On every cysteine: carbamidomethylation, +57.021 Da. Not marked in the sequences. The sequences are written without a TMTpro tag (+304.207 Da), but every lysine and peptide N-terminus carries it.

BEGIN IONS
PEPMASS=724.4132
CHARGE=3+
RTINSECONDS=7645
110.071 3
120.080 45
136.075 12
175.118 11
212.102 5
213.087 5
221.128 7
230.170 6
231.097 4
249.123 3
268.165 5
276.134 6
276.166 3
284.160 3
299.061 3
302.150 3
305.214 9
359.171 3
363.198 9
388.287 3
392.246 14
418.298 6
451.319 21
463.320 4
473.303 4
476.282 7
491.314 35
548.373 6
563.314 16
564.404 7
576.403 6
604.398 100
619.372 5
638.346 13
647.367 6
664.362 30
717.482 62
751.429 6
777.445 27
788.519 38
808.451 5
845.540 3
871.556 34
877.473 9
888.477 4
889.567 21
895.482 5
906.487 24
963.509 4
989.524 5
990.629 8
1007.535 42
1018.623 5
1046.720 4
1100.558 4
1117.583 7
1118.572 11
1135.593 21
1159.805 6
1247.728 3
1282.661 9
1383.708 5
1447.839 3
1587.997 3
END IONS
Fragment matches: y1 +R (175.12), y2 +T (276.17), y3 +S (363.20), y4 +L (476.28), y5 +S (563.31), y6 +T (664.36), y7 +L (777.45), y8 +E (906.49), y9 +T (1007.54), y10 +Q (1135.59), y11 +F (1282.66), y12 +T (1383.71), b1 +S (392.25), b2 +V (491.31), b3 +L (604.40), b4 +L (717.48), b5 +A (788.52), b6 +T (889.57), y8-H2O (888.48), y9-H2O (989.52), y10-H2O (1117.58), y10-NH3 (1118.57), b2-H2O (473.30), b6-H2O (871.56), b7-H2O (1018.62), b9-H2O (1247.73), a2 (463.32), a3 (576.40), int TE-H2O (213.09), int TF-CO (221.13), int TE (231.10), int TF (249.12), int FQ (276.13), Imm-F (120.08), cleaved tag (305.21)
Peptide call: SVLLATFQTELTSLSTR [high]
Elemental formula: C90[13C]7H164N22[15N]2O31
Calculated mass: 2170.2170 Da
Precursor mass error: +0.4 ppm
Matched intensity: 79%
Cleavages seen: 16 of 16
Species: Mus musculus
Observed mass: 2170.218 Da
Order not fixed by the main ion series: none

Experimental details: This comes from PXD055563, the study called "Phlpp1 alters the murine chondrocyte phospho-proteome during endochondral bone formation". The sample is from Mus musculus. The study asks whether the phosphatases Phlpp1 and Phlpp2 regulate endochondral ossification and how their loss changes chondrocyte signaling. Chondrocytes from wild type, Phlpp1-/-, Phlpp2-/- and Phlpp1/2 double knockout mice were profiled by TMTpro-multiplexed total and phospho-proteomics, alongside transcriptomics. Sample details: material: chondrocytes; extract: total protein (unenriched); fraction: 08. Proteins were cut into peptides with trypsin. The data come from Orbitrap Fusion Lumos.